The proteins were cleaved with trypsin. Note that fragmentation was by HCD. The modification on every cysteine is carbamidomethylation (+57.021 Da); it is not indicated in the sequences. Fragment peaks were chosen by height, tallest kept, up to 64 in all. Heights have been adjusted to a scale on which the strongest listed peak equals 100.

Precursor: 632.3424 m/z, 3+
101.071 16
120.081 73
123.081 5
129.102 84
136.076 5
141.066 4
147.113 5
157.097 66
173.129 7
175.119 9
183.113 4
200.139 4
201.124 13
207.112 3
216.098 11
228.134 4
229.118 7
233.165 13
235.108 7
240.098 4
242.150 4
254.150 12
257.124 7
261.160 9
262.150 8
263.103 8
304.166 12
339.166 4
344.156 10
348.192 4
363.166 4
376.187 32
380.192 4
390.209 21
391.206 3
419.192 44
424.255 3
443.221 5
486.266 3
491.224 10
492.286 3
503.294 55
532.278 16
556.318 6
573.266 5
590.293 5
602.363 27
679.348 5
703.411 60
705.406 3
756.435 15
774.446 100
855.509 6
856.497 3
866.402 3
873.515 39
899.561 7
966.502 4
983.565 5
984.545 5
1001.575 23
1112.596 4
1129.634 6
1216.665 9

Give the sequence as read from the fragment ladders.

A neutral mass of 1894.005 Da follows from the precursor at m/z 632.3424 with charge 3+.

y series, C-terminal residue first, counted from water plus a proton (19.018):
y1 175.119: +156.101 = R
y2 262.150: +87.031 = S
y3 390.209: +128.059 = Q
y4 503.294: +113.085 = L/I
y5 602.363: +99.069 = V
y6 703.411: +101.048 = T
y7 774.446: +71.035 = A
y8 873.515: +99.069 = V
y9 1001.575: +128.060 = Q
y10 1129.634: +128.059 = Q
y11 1216.665: +87.031 = S
Interval from the last y ion to the full peptide (MH+): 678.35 = an unresolved gap

In the b series, reading runs from the N-terminus and begins at a proton (1.007):
b 157.097: +156.090 = a mass that would fit R, or G + V
b 304.166: +147.069 = F
b 419.192: +115.026 = D
b 532.278: +113.086 = L/I
b 679.348: +147.070 = F

Result: {156.090}FDLFSQQVATVLQSR, incomplete where a mass is shown. L is written for L/I.

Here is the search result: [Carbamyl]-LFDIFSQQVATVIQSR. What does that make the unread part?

156.090: [Carbamyl]-L, 156.090 by calculation
Its calculated mass is 1893.995 Da, and the precursor gives 1894.005.

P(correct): 99%
What each peak is: y_7 at 774.446 | a_1 at 129.102 | immonium F at 120.081 | b_1 at 157.097 | y_6 at 703.411 | y_4 at 503.294 | b_3 at 419.192 | y_8 at 873.515 | int FDI at 376.187 | y_5 at 602.363 | y_9 at 1001.575 | y_3 at 390.209 | b_4 at 532.278 | immonium Q at 101.071 | y_7-18 at 756.435 | int TV at 201.124 | int IF-28 at 233.165 | b_2 at 304.166 | int SQ at 216.098 | int FSQQ at 491.224 | int SQQ at 344.156 | y_11 at 1216.665 | int IF at 261.160 | y_1 at 175.119 | y_2 at 262.150 | int FD at 263.103 | int TV-28 at 173.129 | int QQ at 257.124 | int FS at 235.108 | int DI at 229.118 | y_8-18 at 855.509 | y_10-18^2 at 556.318 | y_10 at 1129.634 | y_9-17 at 984.545 | y_9-18 at 983.565 | b_5 at 679.348 | int FSQ at 363.166 | int TV-18 at 183.113 | int QV at 228.134 | int IQ at 242.150 | int IFS at 348.192 | int QV-28 at 200.139 | int FS-28 at 207.112 | y_8-17 at 856.497 | y_4-17 at 486.266 | y_9-18^2 at 492.286